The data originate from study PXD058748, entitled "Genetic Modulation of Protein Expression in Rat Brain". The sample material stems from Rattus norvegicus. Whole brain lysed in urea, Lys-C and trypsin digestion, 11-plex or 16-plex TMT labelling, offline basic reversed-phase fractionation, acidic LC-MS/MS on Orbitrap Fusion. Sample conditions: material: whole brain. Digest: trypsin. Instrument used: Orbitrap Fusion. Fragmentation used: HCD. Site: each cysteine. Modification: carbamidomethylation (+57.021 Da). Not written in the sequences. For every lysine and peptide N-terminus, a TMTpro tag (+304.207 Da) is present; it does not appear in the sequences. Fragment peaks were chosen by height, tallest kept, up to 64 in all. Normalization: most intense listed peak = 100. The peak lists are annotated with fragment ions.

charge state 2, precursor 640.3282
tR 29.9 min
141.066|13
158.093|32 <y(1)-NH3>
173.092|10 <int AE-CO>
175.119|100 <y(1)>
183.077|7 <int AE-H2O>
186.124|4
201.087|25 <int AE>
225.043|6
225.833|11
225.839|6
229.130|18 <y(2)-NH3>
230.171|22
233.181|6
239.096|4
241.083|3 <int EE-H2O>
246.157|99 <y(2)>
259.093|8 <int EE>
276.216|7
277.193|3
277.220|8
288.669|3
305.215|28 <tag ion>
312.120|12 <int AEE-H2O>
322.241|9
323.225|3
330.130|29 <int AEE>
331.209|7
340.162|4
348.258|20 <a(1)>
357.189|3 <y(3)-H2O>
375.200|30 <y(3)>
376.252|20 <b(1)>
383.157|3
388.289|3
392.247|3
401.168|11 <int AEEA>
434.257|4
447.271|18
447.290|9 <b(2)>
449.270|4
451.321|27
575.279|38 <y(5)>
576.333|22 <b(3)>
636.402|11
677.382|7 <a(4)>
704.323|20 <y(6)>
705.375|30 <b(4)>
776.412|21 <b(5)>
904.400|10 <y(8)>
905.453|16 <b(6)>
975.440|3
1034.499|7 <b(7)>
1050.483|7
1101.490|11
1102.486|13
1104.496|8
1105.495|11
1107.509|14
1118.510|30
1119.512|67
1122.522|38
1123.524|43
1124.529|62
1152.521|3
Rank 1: AAEEAEEAR
Probability: 99%
Modifications: only the fixed ones | Chemical formula: C46[13C]7H87N13[15N]2O21 | Matched intensity: 56% | Protein's organism: Rattus norvegicus | Measured neutral mass: 1278.642 Da